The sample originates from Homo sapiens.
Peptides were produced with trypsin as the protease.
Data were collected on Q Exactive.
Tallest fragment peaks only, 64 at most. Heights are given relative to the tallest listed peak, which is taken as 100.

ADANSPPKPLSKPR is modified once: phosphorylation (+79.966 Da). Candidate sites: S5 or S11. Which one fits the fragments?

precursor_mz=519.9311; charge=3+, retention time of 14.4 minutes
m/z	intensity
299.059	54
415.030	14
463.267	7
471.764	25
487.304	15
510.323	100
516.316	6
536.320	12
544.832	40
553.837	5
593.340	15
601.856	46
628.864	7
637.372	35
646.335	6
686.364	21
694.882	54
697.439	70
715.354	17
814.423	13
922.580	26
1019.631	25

Modification at S5 explains y9++ at 510.323, y6 at 697.439 and y8 at 922.580; modification at S11 does not. The answer is S5, corresponding to ADANS(ph)PPKPLSKPR.

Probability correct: 99%
Assigned peaks:
487.30	y4
510.32	y9++
544.83	y10-H3PO4++
601.86	y11-H3PO4++
637.37	y12-H3PO4++
686.36	y12++
694.88	y13-H3PO4++
697.44	y6
922.58	y8
1019.63	y9